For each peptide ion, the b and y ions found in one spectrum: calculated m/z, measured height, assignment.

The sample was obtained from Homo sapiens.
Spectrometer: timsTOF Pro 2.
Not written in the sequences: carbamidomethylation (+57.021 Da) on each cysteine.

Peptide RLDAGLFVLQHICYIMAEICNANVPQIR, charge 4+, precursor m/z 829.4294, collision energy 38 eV
385.219; 19 = b3
387.219; 3 = b7^2
456.257; 10 = b4
493.295; 13 = b9^2
513.278; 9 = b5
513.314; 100 = y4
536.272; 14 = y9^2
557.324; 12 = b10^2
612.383; 34 = y5
625.854; 6 = b11^2
626.362; 21 = b6
682.396; 23 = b12^2
726.426; 43 = y6
762.411; 20 = b13^2
773.430; 21 = b7
797.463; 23 = y7
843.943; 11 = b14^2
872.499; 15 = b8
900.485; 14 = b15^2
911.506; 10 = y8
966.005; 25 = b16^2
985.583; 3 = b9
1001.524; 20 = b17^2
1066.045; 29 = b18^2
1071.536; 19 = y9
1113.641; 22 = b10
1122.587; 11 = b19^2
1184.620; 8 = y10
1202.602; 4 = b20^2
1250.700; 16 = b11
1352.164; 3 = b23^2
1515.741; 9 = y13

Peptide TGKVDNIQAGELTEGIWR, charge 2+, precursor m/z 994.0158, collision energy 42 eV
361.198; 80 = y2
386.240; 50 = b4
501.267; 73 = b5
531.304; 46 = y4
615.310; 43 = b6
728.394; 80 = b7
761.394; 46 = y6
856.452; 43 = b8
927.489; 45 = b9
984.511; 100 = b10
1060.542; 95 = y9
1113.553; 62 = b11
1131.579; 18 = y10
1259.638; 73 = y11
1327.685; 82 = b13
1372.722; 20 = y12
1486.765; 41 = y13

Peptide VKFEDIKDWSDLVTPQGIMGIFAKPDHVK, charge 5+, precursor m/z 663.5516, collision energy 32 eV
375.239; 38 = b3
383.240; 100 = y3
430.747; 46 = b7^2
556.317; 43 = y10^2
581.301; 17 = b9^2
595.320; 74 = y5
619.309; 15 = b5
621.837; 91 = y11^2
624.817; 20 = b10^2
678.379; 40 = y12^2
682.330; 20 = b11^2
706.890; 31 = y13^2
723.415; 48 = y6
732.393; 35 = b6
738.872; 34 = b12^2
819.445; 48 = y15^2
869.969; 17 = y16^2
941.520; 72 = y8
975.515; 18 = b8
1111.626; 65 = y10
1355.750; 15 = y12

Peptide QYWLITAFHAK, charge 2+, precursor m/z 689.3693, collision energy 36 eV
292.129; 36 = b2
355.209; 58 = y3
478.208; 37 = b3
502.277; 24 = y4
573.314; 20 = y5
591.293; 8 = b4
674.362; 35 = y6
787.446; 100 = y7
900.530; 78 = y8
1086.609; 30 = y9
1160.589; 32 = b9